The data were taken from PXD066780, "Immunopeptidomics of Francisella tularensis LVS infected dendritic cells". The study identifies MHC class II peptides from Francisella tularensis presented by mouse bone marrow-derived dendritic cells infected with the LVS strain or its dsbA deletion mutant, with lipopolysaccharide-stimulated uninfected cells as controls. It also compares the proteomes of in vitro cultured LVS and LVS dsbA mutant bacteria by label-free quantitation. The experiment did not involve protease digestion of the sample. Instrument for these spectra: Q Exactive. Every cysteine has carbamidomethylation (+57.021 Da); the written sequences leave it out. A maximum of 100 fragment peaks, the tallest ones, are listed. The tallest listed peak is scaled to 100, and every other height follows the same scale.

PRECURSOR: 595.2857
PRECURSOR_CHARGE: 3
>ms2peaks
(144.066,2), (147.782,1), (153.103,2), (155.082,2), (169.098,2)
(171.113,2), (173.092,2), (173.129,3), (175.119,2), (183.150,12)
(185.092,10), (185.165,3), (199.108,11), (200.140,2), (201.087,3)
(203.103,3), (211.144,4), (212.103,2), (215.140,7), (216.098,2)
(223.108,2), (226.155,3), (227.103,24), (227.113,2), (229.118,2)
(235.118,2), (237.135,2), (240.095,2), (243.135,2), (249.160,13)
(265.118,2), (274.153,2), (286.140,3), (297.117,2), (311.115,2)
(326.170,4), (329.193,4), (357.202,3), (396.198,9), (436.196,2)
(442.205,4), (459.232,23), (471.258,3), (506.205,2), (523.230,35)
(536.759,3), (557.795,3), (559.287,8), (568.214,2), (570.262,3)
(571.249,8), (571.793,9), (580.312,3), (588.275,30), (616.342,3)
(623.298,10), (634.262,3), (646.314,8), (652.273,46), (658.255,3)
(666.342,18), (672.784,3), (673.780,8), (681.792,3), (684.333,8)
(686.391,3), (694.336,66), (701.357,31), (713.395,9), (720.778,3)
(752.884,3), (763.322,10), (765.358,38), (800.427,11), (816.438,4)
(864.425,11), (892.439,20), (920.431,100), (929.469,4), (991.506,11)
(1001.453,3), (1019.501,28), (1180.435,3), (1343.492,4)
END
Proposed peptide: TARYMAPEVLESRM(+15.99)N
Reliability: confident
Calculated monoisotopic mass: 1782.8393 Da
Precursor error: -2.3 ppm
Backbone bonds with an ion: 11 of 14
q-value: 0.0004
Protein: TGF-beta receptor type-2 (Tgfbr2, Q62312)
Protein's organism: Mus musculus
Measured neutral mass: 1782.835 Da
Order not fixed by the main ion series: T1-A2, Y4-M5, M14-N15
Fragment annotation: 436.196 y3; 523.230 y4; 652.273 y5; 765.358 y6; 864.425 y7; 173.092 b2; 329.193 b3; 623.298 b5; 694.336 b6; 396.198 b7^2; 920.431 b8; 1019.501 b9; 752.884 b13^2; 216.098 y2-CH4SO; 459.232 y4-CH4SO; 506.205 y4-NH3; 588.275 y5-CH4SO; 634.262 y5-H2O; 701.357 y6-CH4SO; 800.427 y7-CH4SO; 929.469 y8-CH4SO; 536.759 y9-H2O^2; 155.082 b2-H2O; 557.795 b10-H2O^2; 666.342 a6; 892.439 a8; 991.506 a9; 169.098 internal AP; 199.108 internal PE-CO; 215.140 internal LE-CO; 227.103 internal PE; 229.118 internal EV; 243.135 internal LE; 326.170 internal PEV